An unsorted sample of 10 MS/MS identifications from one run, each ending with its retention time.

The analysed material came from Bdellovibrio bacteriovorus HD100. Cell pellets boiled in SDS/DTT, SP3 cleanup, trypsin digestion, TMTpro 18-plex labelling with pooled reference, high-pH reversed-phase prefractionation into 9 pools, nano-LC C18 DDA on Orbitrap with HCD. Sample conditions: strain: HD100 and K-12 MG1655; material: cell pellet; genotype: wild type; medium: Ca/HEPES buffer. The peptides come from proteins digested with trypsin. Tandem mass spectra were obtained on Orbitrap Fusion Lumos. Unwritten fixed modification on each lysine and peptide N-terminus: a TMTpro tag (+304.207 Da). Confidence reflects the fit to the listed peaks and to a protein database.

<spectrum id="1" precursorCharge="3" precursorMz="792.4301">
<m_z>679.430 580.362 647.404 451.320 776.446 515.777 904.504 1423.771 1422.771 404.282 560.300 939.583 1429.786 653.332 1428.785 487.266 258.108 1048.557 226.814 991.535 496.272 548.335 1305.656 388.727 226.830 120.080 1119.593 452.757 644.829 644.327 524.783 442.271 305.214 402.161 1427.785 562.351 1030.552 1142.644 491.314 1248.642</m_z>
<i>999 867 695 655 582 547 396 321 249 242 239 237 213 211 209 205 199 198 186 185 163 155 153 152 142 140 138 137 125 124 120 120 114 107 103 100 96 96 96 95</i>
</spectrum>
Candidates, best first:
* VSGVEQSGAEGMFIVEK	0.99
Peaks accounted for: 451.320 [y1] | 580.362 [y2] | 679.430 [y3] | 939.583 [y5] | 404.282 [b1] | 491.314 [b2] | 548.335 [b3] | 647.404 [b4] | 776.446 [b5] | 904.504 [b6] | 991.535 [b7] | 1048.557 [b8] | 1119.593 [b9] | 1248.642 [b10] | 1305.656 [b11] | 562.351 [y2-H2O] | 1030.552 [b8-H2O] | 258.108 [int(EQ)] | 402.161 [int(EQSG)] | 120.080 [F immonium] | 305.214 [intact tag]
tR = 77.2 min

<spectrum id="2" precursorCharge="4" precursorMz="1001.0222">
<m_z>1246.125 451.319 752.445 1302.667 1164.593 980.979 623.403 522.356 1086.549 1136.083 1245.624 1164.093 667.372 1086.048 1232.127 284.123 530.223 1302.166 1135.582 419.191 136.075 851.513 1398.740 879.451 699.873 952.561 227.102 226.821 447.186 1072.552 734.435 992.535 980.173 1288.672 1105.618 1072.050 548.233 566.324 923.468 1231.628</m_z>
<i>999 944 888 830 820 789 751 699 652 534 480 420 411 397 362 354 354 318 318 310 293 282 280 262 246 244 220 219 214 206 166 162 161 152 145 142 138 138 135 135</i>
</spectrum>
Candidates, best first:
* NFTPDLLTDQTSAHDPLVGYIPEGYTVETAK	0.99
Peaks accounted for: 451.319 [y1] | 522.356 [y2] | 623.403 [y3] | 752.445 [y4] | 851.513 [y5] | 952.561 [y6] | 1398.740 [y10] | 699.873 [y10^2+] | 566.324 [b2] | 667.372 [b3] | 879.451 [b5] | 992.535 [b6] | 1105.618 [b7] | 923.468 [b14^2+] | 980.979 [b15^2+] | 1086.048 [b17^2+] | 1135.582 [b18^2+] | 1164.093 [b19^2+] | 1245.624 [b20^2+] | 1302.166 [b21^2+] | 734.435 [y4-H2O] | 227.102 [int(PE)] | 284.123 [int(PEG)] | 447.186 [int(PEGY)] | 548.233 [int(PEGYT)] | 136.075 [Y immonium] | 1086.549 [b17^2+ isotope] | 1136.083 [b18^2+ isotope] | 1164.593 [b19^2+ isotope] | 1246.125 [b20^2+ isotope] | 1302.667 [b21^2+ isotope]
tR = 85.7 min

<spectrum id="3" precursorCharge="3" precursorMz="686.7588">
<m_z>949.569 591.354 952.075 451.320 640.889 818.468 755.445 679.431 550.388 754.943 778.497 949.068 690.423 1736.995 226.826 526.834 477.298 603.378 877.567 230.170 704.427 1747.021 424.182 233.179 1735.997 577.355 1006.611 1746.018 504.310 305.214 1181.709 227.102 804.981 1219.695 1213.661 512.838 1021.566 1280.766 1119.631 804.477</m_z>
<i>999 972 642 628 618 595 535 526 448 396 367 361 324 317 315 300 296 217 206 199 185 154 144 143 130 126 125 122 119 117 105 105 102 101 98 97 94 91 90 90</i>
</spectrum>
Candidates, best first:
* KSEVEVVEVK	0.99
Peaks accounted for: 451.320 [y1] | 550.388 [y2] | 679.431 [y3] | 778.497 [y4] | 877.567 [y5] | 1006.611 [y6] | 477.298 [b3^2+] | 526.834 [b4^2+] | 1181.709 [b5] | 591.354 [b5^2+] | 1280.766 [b6] | 640.889 [b6^2+] | 690.423 [b7^2+] | 754.943 [b8^2+] | 804.477 [b9^2+] | 305.214 [intact tag] | 755.445 [b8^2+ isotope] | 804.981 [b9^2+ isotope]
tR = 58.7 min

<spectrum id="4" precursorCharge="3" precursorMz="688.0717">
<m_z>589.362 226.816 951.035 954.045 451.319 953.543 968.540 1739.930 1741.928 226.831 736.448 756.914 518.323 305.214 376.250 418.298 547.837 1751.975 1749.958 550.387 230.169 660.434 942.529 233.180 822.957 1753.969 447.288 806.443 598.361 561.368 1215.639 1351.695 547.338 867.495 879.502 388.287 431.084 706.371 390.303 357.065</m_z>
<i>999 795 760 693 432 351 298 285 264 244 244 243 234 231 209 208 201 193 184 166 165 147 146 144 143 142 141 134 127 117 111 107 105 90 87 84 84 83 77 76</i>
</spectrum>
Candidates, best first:
* IEKDTMGEVK	0.99
Peaks accounted for: 451.319 [y1] | 550.387 [y2] | 736.448 [y4] | 867.495 [y5] | 968.540 [y6] | 822.957 [y9^2+] | 418.298 [b1] | 547.338 [b2] | 547.837 [b4^2+] | 598.361 [b5^2+] | 756.914 [b8^2+] | 806.443 [b9^2+] | 589.362 [b5-H2O^2+] | 390.303 [a1] | 305.214 [intact tag]
tR = 57.3 min

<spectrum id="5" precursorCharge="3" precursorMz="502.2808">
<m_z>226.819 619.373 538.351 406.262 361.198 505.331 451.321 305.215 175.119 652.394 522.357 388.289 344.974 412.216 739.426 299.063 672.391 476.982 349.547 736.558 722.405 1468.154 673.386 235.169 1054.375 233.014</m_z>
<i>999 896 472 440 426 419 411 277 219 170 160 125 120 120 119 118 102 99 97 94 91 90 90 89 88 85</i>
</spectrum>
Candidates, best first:
* TVNM(+15.99)SNSK	0.99
Peaks accounted for: 451.321 [y1] | 538.351 [y2] | 652.394 [y3] | 739.426 [y4] | 406.262 [b1] | 505.331 [b2] | 619.373 [b3] | 722.405 [y4-NH3] | 305.215 [intact tag]
tR = 33.1 min

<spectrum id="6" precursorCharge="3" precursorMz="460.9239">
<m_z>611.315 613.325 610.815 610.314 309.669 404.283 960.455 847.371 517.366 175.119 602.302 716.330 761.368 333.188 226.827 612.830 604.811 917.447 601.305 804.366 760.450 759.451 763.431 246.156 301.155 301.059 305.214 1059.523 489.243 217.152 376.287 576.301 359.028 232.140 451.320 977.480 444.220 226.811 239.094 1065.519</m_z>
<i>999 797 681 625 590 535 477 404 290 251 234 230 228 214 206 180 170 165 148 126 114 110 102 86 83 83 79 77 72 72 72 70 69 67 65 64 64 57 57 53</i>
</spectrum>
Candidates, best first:
* VIMDRETGR	0.99
Peaks accounted for: 175.119 [y1] | 232.140 [y2] | 333.188 [y3] | 309.669 [y5^2+] | 977.480 [y8] | 489.243 [y8^2+] | 404.283 [b1] | 517.366 [b2] | 763.431 [b4] | 444.220 [y4-H2O] | 601.305 [y5-NH3] | 301.155 [y5-NH3^2+] | 716.330 [y6-NH3] | 847.371 [y7-NH3] | 960.455 [y8-NH3] | 376.287 [a1] | 305.214 [intact tag]
tR = 41.1 min

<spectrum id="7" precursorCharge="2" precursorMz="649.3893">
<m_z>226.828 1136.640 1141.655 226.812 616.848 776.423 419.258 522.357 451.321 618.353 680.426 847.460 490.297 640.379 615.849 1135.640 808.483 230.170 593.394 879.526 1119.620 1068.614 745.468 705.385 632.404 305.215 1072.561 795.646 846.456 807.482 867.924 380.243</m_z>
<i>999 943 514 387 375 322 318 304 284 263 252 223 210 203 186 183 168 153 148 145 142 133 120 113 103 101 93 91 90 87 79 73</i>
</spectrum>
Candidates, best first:
* NAQSAAK	0.99
Peaks accounted for: 451.321 [y1] | 522.357 [y2] | 593.394 [y3] | 680.426 [y4] | 808.483 [y5] | 879.526 [y6] | 419.258 [b1] | 490.297 [b2] | 618.353 [b3] | 705.385 [b4] | 776.423 [b5] | 847.460 [b6] | 640.379 [p-H2O^2+] | 305.215 [intact tag]
tR = 30.6 min

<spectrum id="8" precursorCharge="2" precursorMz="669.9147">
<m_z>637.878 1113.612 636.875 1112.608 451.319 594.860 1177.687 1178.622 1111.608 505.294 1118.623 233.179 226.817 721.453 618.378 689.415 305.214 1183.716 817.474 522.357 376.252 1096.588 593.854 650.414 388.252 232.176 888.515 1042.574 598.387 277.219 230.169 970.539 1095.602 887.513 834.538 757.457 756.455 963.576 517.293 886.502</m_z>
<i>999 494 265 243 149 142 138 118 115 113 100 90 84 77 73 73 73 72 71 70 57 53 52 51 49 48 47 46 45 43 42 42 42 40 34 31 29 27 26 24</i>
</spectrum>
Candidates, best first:
* AEIAQAK	0.99
Peaks accounted for: 451.319 [y1] | 522.357 [y2] | 650.414 [y3] | 721.453 [y4] | 834.538 [y5] | 963.576 [y6] | 376.252 [b1] | 505.294 [b2] | 618.378 [b3] | 689.415 [b4] | 817.474 [b5] | 888.515 [b6] | 305.214 [intact tag]
tR = 45.8 min

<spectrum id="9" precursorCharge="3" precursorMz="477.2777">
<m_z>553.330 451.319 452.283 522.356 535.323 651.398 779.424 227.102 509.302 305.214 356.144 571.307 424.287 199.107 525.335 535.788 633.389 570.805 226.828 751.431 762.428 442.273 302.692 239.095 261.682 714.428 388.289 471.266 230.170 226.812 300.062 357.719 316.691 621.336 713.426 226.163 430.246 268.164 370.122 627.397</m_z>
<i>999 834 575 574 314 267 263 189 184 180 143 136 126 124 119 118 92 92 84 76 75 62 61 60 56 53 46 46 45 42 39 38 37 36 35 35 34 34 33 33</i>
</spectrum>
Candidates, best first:
* FTPEEAK	0.95
Peaks accounted for: 451.319 [y1] | 226.163 [y1^2+] | 522.356 [y2] | 261.682 [y2^2+] | 651.398 [y3] | 452.283 [b1] | 553.330 [b2] | 779.424 [b4] | 633.389 [y3-H2O] | 762.428 [y4-H2O] | 430.246 [y5-H2O^2+] | 535.323 [b2-H2O] | 424.287 [a1] | 525.335 [a2] | 751.431 [a4] | 199.107 [int(TP)] | 227.102 [int(PE)] | 356.144 [int(PEE)] | 305.214 [intact tag]
tR = 54.4 min

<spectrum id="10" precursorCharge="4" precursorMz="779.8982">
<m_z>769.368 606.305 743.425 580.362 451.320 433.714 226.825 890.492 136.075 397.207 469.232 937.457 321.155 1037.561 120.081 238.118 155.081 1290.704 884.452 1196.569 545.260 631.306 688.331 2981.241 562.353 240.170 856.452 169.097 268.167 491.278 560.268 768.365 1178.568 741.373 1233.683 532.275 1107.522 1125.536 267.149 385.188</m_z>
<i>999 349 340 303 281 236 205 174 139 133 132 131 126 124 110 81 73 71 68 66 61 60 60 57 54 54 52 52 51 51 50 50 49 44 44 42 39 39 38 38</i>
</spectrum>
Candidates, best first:
* ADDYPASTAPGIEYAGPVFFYEK	0.99
Peaks accounted for: 451.320 [y1] | 580.362 [y2] | 743.425 [y3] | 890.492 [y4] | 1037.561 [y5] | 1233.683 [y7] | 1290.704 [y8] | 491.278 [b2] | 606.305 [b3] | 769.368 [b4] | 937.457 [b6] | 1125.536 [b8] | 1196.569 [b9] | 562.353 [y2-H2O] | 1107.522 [b8-H2O] | 1178.568 [b9-H2O] | 741.373 [a4] | 155.081 [int(PG)] | 169.097 [int(PA)] | 268.167 [int(PGI)] | 397.207 [int(PGIE)] | 560.268 [int(PGIEY)] | 631.306 [int(PGIEYA)] | 120.081 [F immonium] | 136.075 [Y immonium]
tR = 86.6 min